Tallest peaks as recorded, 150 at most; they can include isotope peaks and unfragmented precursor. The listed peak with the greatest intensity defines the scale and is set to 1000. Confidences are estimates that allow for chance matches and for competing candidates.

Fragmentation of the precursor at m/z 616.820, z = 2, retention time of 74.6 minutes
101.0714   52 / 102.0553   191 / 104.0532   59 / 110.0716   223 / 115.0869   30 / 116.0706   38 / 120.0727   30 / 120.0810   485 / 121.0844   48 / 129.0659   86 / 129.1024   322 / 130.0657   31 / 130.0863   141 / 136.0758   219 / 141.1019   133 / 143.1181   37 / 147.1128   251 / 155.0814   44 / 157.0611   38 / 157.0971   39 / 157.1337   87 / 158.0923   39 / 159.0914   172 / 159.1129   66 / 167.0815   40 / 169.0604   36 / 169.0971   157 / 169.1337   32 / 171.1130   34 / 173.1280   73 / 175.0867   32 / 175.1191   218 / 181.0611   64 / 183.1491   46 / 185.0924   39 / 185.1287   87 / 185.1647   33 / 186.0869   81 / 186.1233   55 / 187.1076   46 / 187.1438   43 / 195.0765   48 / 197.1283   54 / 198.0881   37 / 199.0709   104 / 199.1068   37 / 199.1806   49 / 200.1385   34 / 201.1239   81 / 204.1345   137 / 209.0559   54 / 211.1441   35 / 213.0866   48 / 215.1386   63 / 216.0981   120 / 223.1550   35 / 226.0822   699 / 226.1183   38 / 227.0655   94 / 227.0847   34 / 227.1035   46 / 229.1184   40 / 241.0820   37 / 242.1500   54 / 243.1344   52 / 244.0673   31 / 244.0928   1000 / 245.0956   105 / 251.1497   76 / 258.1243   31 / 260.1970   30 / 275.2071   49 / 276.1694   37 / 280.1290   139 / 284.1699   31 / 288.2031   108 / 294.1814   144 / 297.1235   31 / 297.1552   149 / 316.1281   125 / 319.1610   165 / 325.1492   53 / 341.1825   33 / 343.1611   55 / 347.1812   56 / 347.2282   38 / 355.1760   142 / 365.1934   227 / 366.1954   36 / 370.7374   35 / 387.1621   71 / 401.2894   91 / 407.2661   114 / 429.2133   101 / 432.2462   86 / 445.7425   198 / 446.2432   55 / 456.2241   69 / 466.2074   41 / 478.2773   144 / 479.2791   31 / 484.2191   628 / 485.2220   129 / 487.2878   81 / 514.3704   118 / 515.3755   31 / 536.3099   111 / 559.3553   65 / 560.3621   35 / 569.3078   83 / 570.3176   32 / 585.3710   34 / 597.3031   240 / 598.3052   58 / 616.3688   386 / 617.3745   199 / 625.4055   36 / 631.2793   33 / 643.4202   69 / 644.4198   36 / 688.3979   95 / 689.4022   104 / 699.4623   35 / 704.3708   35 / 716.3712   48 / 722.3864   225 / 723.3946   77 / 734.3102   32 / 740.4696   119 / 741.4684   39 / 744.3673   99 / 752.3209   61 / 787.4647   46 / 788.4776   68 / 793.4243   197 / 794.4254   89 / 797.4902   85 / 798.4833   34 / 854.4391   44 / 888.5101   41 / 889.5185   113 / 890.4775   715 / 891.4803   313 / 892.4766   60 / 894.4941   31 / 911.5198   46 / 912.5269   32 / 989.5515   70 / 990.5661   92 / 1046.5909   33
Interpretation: ENVPAWEIFK
ID confidence: high
Taxon: Homo sapiens
Observed mass: 1231.625 Da
Order not fixed by the main ion series: E1-N2
Fragment assignments:
- b2, 244.09
- y7, 890.48
- b2-18, 226.08
- internal PAWE, 484.22
- imm F, 120.08
- y1-18, 129.10
- y7 isotope, 891.48
- y1, 147.11
- internal PAWEI, 597.30
- y5, 722.39
- y7^2, 445.74
- y6, 793.42
- a1, 102.06
- imm W, 159.09
- y2, 294.18
- internal PAW, 355.18
- y1-17, 130.09
- internal PAWE isotope, 485.22
- a2, 216.10
- y3, 407.27
- y4, 536.31
- b2 isotope, 245.10
- internal WEI, 429.21
- internal PAWEIF, 744.37
- b2-17, 227.07
- y6 isotope, 794.43
- y5 isotope, 723.39
- y8, 989.55
- y7 2nd isotope, 892.48
- internal PAWEI isotope, 598.31
- b3, 343.16
- y7^2 isotope, 446.24
- b3-18, 325.15
- imm F isotope, 121.08
- y5-18, 704.37
- b2-18 isotope, 227.08
Looks chimeric with: GALTTVEGLITR, charge 2, m/z 615.86; its peaks: b2 129.07, y1 175.12, b3 242.15, y2 276.17, y5 559.36, y6 688.40, y7 787.46, y8 888.51

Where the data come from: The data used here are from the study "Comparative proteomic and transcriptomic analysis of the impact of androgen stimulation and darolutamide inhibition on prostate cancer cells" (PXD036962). Taxon: Homo sapiens. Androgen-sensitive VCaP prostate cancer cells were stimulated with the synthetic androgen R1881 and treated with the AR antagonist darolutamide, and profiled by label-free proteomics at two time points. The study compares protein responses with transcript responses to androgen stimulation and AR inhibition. Conditions of this sample: strain: VCaP; material: prostate cancer cell line. Digestion enzyme: trypsin. Fragmentation was carried out by HCD, with Q Exactive Plus as the instrument.